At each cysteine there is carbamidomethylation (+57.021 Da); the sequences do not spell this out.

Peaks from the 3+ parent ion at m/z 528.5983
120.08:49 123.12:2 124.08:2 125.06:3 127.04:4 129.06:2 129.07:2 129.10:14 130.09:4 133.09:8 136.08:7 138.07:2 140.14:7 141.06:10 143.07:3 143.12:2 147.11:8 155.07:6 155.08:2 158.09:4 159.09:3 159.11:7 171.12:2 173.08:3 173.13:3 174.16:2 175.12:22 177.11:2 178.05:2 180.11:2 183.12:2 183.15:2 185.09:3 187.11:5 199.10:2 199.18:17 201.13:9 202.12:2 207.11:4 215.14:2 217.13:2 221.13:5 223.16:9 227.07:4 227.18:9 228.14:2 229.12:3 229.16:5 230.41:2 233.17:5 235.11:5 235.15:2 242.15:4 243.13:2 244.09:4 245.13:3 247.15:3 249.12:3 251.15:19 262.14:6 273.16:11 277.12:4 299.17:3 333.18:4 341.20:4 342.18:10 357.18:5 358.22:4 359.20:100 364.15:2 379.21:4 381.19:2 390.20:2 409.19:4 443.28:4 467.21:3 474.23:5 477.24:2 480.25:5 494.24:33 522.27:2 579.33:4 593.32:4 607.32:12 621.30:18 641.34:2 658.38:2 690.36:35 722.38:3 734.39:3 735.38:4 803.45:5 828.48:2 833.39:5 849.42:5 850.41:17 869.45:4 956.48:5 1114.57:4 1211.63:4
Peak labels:
y3: 359.20
F immonium: 120.08
b4: 494.24
y1: 175.12
b2: 251.15
y5: 621.30
b7: 850.41
b5: 607.32
y3-NH3: 342.18
a2: 223.16
int(DL-CO): 201.13
y4: 474.23
y7: 849.42
b7-NH3: 833.39
int(LQD): 357.18
a5: 579.33
int(QD): 244.09
b6: 735.38
b3: 379.21
y1-NH3: 158.09
int(LQ): 242.15
y3-H2O: 341.20
int(PS): 185.09
y6: 734.39
y2-NH3: 245.13
int(DL): 229.12
y3++: 180.11
Top hit: HLQDLQDIFDPSR (very strong)
Modified residues: none
Monoisotopic mass: 1582.7740 Da
Error: -0.6 ppm
Share of listed intensity explained: 52%
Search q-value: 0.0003
From protein: Rap guanine nucleotide exchange factor 6 (RAPGEF6, Q8TEU7)
Organism: Homo sapiens
Observed mass: 1582.773 Da

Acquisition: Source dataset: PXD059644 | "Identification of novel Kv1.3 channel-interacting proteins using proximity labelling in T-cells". The sample material stems from Homo sapiens. Sample conditions: strain: Jurkat clone E6-1; material: cells; medium: RPMI-1640 with 10% FBS. The digestion used trypsin. Source instrument: Q Exactive. Processing: isotope clusters collapsed and converted to charge 1; other peaks left as measured.